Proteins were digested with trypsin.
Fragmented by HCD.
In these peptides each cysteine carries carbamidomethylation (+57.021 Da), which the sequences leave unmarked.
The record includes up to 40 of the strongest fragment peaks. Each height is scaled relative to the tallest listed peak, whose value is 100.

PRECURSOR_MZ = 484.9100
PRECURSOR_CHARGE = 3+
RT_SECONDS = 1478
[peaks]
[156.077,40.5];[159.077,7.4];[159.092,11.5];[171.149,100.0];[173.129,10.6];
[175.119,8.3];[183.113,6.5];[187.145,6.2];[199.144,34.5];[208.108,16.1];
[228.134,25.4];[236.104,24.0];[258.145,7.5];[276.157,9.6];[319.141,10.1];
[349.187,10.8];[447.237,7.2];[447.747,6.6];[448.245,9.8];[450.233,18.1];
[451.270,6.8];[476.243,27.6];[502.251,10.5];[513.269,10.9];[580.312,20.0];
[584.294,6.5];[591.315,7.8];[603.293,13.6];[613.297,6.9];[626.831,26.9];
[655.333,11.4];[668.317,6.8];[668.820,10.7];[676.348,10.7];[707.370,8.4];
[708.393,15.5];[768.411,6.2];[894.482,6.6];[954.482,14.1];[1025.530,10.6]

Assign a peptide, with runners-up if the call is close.
VQDTDWKELYR
Probability correct: 0.99

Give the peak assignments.
b_2 at 228.134 | y_4 at 580.312 | y_5 at 708.393 | Imm-W at 159.092 | y_10-17(2+) at 668.820 | y_1 at 175.119 | y_9(2+) at 613.297 | y_10-18(2+) at 668.317 | y_3 at 451.270 | y_6 at 894.482 | y_6(2+) at 447.747
Probable co-eluting peptide: VVAGVANALAHKYH [z=3] - y_1 at 156.077 | b_2 at 199.144 | y_2 at 319.141 | y_3 at 447.237 | y_4 at 584.294 | y_5 at 655.333 | y_6 at 768.411